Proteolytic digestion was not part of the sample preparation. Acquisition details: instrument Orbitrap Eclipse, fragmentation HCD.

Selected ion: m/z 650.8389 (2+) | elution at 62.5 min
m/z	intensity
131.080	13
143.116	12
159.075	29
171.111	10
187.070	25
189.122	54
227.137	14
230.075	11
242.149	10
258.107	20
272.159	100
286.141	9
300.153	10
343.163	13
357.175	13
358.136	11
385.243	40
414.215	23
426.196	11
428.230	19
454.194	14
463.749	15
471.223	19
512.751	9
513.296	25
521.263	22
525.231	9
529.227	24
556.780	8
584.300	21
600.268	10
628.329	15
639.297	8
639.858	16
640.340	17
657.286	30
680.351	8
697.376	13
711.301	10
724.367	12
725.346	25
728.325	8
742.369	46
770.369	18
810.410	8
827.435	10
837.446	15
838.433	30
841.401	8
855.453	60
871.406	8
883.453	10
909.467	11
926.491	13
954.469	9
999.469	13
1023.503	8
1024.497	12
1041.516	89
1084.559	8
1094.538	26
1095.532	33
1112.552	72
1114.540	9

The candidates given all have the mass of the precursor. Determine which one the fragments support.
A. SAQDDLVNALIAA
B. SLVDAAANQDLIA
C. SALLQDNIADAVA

SALLQDNIADAVA (C).

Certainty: 0.99
Assignments: a2 at 131.08 | b2 at 159.08 | y2-H2O at 171.11 | internal AD at 187.07 | y2 at 189.12 | internal DN at 230.08 | y3-H2O at 242.15 | internal ADA at 258.11 | b3 at 272.16 | internal DAV at 286.14 | internal IAD at 300.15 | y4-H2O at 357.18 | internal QDN at 358.14 | b4 at 385.24 | b5 at 513.30 | b6 at 628.33 | b7-H2O at 724.37 | b7-NH3 at 725.35 | b7 at 742.37 | y8-H2O at 770.37 | b8-H2O at 837.45 | b8-NH3 at 838.43 | b8 at 855.45 | b9-NH3 at 909.47 | b9 at 926.49 | b10-H2O at 1023.50 | b10-NH3 at 1024.50 | b10 at 1041.52 | a11 at 1084.56 | b11-H2O at 1094.54 | b11-NH3 at 1095.53 | b11 at 1112.55